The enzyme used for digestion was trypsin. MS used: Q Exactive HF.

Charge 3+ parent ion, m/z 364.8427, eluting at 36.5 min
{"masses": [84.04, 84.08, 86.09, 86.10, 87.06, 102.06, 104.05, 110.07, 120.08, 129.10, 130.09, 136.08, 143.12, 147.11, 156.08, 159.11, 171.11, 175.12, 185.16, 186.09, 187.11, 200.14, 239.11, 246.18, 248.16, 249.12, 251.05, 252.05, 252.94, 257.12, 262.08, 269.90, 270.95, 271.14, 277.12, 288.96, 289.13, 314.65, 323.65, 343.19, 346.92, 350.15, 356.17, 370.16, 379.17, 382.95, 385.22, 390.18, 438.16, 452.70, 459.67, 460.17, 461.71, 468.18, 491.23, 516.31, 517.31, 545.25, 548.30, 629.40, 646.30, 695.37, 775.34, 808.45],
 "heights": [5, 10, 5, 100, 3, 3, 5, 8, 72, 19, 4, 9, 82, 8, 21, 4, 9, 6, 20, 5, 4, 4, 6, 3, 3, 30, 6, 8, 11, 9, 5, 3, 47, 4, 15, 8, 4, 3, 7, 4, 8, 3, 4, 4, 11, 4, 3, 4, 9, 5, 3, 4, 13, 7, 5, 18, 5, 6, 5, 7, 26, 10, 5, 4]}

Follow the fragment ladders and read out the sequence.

Given a precursor m/z of 364.8427 and a charge of 3+, the neutral mass equals 1091.506 Da.

y ions, from the C-terminus, starting at water plus a proton (19.018):
y1 156.08: +137.06 = H
y2 257.12: +101.04 = T
y3 385.22: +128.10 = K
y4 545.25: +160.03 = C(+57.02)
y5 646.30: +101.05 = T
y6 775.34: +129.04 = E
What is left from the last y ion to MH+: 317.17 = a stretch of undetermined residues

What the steps support is [317.17 Da]ETC[+57.0215]KTH; they leave the rest open.

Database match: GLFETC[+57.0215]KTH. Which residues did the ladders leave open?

Gap 317.17 -> GLF (317.174)
Total: 1091.507 Da calculated, 1091.506 Da from the precursor.

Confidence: near certain
Annotated peaks:
Imm-E-H2O	84.04
Imm-K-NH3	84.08
Imm-L/I	86.10
Imm-E	102.06
Imm-H	110.07
Imm-F	120.08
a2	143.12
y1	156.08
b2	171.11
y2-H2O	239.11
FE-CO internal	249.12
y2	257.12
TC[+57.0215] internal	262.08
FE internal	277.12
C[+57.0215]K internal	289.13
y5-H2O 2+	314.65
y5 2+	323.65
y6-H2O 2+	379.17
y3	385.22
TC[+57.0215]K internal	390.18
y7-H2O 2+	452.70
y7 2+	461.71
TC[+57.0215]KT internal	491.23
y4	545.25
y5	646.30
y6	775.34